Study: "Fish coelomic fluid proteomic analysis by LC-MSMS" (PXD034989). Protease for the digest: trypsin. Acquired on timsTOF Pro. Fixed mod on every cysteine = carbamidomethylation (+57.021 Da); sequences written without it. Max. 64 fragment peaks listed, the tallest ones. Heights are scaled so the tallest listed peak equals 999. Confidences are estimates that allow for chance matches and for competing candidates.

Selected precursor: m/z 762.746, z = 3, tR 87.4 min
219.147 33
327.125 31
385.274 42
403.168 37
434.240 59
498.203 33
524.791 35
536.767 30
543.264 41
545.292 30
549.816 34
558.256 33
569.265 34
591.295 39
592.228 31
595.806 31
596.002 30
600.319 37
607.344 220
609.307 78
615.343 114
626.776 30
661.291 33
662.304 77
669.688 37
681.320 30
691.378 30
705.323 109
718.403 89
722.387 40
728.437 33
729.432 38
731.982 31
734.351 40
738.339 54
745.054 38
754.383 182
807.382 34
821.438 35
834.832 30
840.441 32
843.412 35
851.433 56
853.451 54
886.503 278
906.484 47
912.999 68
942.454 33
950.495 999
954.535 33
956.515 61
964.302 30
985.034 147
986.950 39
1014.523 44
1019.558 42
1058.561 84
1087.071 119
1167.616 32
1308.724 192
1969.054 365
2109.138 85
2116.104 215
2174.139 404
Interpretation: IGFGSFLEKPFIPVM[+15.9949]PTYVK 0.99
Mods: oxidation on M15
Monoisotopic mass: 2285.2170 Da
Share of listed intensity explained: 60%
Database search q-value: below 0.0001
Residues the ladder does not order: K9-I12, P16-K20
Ions assigned: 591.30 is b6-H2O; 607.34 is y5; 609.31 is b6; 705.32 is internal PVM[+15.9949]PTY; 718.40 is y12++; 722.39 is b7; 754.38 is y6; 840.44 is b15++; 851.43 is b8; 853.45 is y7; 886.50 is y8-CH4SO; 913.00 is y15++; 950.50 is y8; 956.52 is y16++; 985.03 is y17++; 1058.56 is y18++; 1087.07 is y19++; 1969.05 is y17; 2109.14 is y19-CH4SO; 2116.10 is y18